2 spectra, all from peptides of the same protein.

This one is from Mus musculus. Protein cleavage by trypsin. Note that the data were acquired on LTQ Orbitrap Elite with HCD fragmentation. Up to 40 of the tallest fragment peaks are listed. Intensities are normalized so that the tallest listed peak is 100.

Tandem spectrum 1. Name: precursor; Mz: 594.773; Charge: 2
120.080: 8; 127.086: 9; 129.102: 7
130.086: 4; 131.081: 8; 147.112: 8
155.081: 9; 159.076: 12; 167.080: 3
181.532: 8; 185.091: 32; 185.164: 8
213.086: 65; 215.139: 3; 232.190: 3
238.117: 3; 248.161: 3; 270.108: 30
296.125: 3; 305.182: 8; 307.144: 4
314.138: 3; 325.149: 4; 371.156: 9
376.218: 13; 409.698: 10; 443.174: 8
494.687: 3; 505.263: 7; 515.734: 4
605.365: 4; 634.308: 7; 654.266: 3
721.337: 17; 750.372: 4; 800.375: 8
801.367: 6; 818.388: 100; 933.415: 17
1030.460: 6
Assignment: TGPDPSEEAGTK
Assignment confidence: 0.99
Matched peaks:
y1 147.112
y2 248.161
y3 305.182
y4 376.218
y5 505.263
y6 634.308
y7 721.337
y8 818.388
y8(2+) 409.698
y9 933.415
y10 1030.460
y10(2+) 515.734
b2 159.076
b4 371.156
y1-H2O 129.102
y1-NH3 130.086
y8-H2O 800.375
y8-NH3 801.367
b3-H2O 238.117
a2 131.081
internal-GP-CO 127.086
internal-GP 155.081
internal-PS-H2O 167.080
internal-PS 185.091
internal-PD 213.086
internal-GPD 270.108
internal-PSEE 443.174

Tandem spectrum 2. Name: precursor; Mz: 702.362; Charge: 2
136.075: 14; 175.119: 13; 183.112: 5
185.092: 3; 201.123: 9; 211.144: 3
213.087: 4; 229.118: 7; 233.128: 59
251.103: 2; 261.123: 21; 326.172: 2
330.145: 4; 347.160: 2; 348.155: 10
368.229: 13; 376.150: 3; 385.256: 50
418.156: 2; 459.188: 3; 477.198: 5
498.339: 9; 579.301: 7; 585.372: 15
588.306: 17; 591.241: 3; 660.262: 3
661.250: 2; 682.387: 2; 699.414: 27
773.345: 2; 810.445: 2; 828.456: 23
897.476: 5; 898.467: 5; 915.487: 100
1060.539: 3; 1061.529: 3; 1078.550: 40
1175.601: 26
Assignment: LDPYSENSIPLR
Assignment confidence: 0.99
Matched peaks:
y1 175.119
y3 385.256
y4 498.339
y5 585.372
y6 699.414
y7 828.456
y8 915.487
y9 1078.550
y10 1175.601
y10(2+) 588.306
b2 229.118
b3 326.172
y3-NH3 368.229
y6-NH3 682.387
y7-H2O 810.445
y8-H2O 897.476
y8-NH3 898.467
y9-H2O 1060.539
y9-NH3 1061.529
y10-H2O(2+) 579.301
a2 201.123
internal-DP-CO 185.092
internal-IP 211.144
internal-DP 213.087
internal-PY-CO 233.128
internal-YS 251.103
internal-PY 261.123
internal-PYS-H2O 330.145
internal-PYS 348.155
internal-DPY 376.150
internal-SENS 418.156
internal-PYSE 477.198
internal-PYSEN 591.241
Y immonium 136.075

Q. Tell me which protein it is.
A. Protein-glutamine gamma-glutamyltransferase 2 (Tgm2, P21981).

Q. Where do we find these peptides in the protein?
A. TGPDPSEEAGTK (63-74), LDPYSENSIPLR (533-544).

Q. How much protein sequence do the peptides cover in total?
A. The peptides include 24 of the 686 residues of the protein (3%).